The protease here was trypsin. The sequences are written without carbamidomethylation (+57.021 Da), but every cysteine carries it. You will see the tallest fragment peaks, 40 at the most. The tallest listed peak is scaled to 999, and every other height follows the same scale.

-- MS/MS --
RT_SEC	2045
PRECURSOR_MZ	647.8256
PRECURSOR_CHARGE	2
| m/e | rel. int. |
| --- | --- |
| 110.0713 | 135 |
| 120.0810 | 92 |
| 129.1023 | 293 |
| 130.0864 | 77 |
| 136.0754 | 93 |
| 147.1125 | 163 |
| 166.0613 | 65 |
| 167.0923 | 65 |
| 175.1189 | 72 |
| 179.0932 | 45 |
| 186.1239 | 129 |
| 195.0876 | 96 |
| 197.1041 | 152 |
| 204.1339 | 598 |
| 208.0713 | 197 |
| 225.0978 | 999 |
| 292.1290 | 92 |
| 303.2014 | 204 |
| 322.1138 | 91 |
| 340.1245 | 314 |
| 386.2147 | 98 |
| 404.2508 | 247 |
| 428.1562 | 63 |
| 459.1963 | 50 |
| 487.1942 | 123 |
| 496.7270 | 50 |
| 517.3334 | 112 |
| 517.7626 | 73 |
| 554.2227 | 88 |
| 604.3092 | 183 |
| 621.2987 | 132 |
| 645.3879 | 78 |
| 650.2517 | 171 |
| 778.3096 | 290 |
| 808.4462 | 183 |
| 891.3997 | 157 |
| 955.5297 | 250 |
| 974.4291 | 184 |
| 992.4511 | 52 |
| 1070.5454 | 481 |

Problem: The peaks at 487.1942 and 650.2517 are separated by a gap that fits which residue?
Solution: The gap is 163.0575, which matches tyrosine (Y), residue mass 163.0633.

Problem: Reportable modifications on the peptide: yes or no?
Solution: Modifications to report: none.

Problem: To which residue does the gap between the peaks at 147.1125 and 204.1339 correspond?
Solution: Delta = 57.0214; match: glycine (G) (residue mass 57.0215).

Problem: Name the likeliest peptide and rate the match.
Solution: SHDFYQITVGK (99%)

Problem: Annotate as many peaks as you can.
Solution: 225.0978 b2; 204.1339 y2; 1070.5454 y9; 340.1245 b3; 129.1023 y1-H2O; 778.3096 b6; 955.5297 y8; 404.2508 y4; 303.2014 y3; 974.4291 b8-H2O; 808.4462 y7; 604.3092 y10^2+; 650.2517 b5; 147.1125 y1; 891.3997 b7; 197.1041 a2; 110.0713 immonium H; 186.1239 y2-H2O; 487.1942 b4; 517.3334 y5; 136.0754 immonium Y; 120.0810 immonium F; 292.1290 internal-YQ; 322.1138 b3-H2O; 554.2227 internal-DFYQ; 645.3879 y6; 130.0864 y1-NH3; 992.4511 b8; 459.1963 a4; 496.7270 b8^2+

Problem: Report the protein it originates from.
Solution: Adenosine deaminase domain-containing protein (SMACR_07113, A0A8S8ZWW9), residues 667 to 677.

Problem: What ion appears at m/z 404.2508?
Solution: The signal at m/z 404.2508 is annotated y4: the last 4 residues (TVGK), charge 1+.